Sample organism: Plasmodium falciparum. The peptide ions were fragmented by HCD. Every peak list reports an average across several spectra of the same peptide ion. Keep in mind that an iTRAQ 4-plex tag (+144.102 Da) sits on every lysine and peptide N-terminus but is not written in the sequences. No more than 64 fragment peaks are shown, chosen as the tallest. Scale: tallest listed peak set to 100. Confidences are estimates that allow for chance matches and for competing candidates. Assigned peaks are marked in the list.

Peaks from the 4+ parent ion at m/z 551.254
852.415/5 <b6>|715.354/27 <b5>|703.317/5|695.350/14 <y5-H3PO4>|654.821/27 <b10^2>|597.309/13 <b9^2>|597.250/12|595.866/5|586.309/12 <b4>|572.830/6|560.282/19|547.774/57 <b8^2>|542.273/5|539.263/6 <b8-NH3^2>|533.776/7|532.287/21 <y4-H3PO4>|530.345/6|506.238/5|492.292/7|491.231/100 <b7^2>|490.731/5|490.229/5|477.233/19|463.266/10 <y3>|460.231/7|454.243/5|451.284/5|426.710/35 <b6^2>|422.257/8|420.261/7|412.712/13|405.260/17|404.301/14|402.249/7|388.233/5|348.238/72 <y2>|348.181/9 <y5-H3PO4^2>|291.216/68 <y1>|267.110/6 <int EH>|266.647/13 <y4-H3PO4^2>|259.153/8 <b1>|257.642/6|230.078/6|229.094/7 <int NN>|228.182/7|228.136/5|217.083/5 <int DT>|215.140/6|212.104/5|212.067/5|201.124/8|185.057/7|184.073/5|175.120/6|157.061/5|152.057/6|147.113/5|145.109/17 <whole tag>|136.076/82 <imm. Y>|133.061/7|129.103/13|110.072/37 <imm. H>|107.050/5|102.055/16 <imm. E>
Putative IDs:
* NVNNEHELVDTYS(ph)DGK, probability 99%
Matched intensity: 69%